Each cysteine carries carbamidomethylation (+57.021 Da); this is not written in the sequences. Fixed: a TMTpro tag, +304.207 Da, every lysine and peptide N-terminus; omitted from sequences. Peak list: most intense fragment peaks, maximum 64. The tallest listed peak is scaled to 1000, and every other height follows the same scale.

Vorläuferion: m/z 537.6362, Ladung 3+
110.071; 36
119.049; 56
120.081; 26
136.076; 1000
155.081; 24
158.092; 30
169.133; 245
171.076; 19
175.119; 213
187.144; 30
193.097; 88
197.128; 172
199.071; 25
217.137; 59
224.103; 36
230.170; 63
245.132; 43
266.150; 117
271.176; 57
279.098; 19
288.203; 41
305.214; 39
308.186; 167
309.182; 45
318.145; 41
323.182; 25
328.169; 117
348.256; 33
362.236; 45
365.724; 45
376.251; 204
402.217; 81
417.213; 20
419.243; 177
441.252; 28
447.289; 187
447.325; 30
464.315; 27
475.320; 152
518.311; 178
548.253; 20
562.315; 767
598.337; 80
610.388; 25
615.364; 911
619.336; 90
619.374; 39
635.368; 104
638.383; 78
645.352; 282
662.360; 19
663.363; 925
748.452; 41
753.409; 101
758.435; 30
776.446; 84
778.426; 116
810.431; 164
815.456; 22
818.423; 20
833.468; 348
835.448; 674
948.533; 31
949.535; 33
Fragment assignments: y1 = 175.119 | y2 = 288.203 | y3 = 419.243 | y4 = 518.311 | y5 = 615.364 | y5²⁺ = 308.186 | y6 = 778.426 | y7 = 835.448 | y8 = 948.533 | b1 = 376.251 | b2 = 447.289 | b3 = 562.315 | b4 = 663.363 | b5 = 776.446 | b6 = 833.468 | y1-NH3 = 158.092 | y2-NH3 = 271.176 | y3-NH3 = 402.217 | y5-NH3 = 598.337 | y7-NH3 = 818.423 | b4-H2O = 645.352 | b5-H2O = 758.435 | b6-H2O = 815.456 | a1 = 348.256 | a4 = 635.368 | a5 = 748.452 | internal-PV-CO = 169.133 | internal-PV = 197.128 | internal-MI-CO = 217.137 | internal-MI = 245.132 | internal-GYP = 318.145 | internal-PVM = 328.169 | internal-GYPV = 417.213 | internal-PVMI = 441.252 | imm. Y = 136.076 | intact tag = 305.214 | y8 M+1 = 949.535
Sequences that fit:
  AADTIGYPVMIR 99%
Calculated mass: 1609.8823 Da | Precursor error: +2.8 ppm | Share of listed intensity explained: 84% | Backbone bonds with an ion: 11 of 11 | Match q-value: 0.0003 | Organism: Mus musculus | Residues the ladder does not order: none

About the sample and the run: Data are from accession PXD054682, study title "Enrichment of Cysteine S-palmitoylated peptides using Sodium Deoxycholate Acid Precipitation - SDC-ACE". The study's record names Acyrthosiphon pisum and Mus musculus. Recorded for this sample: material: tissue membrane protein fraction (pooled TMT mix of six tissues); tmt channels: kidney, heart, brain, liver, brown adipose tissue, white adipose tissue (2 replicates each), tissue mixture; extract: SDC-ACE enriched de-palmitoylated peptides; method: TMTpro labelling, high pH RP fractionation, Orbitrap Exploris 480, HCD; fraction: high pH fraction 05. Enzyme used for proteolysis: trypsin. MS2 fragmentation method: HCD.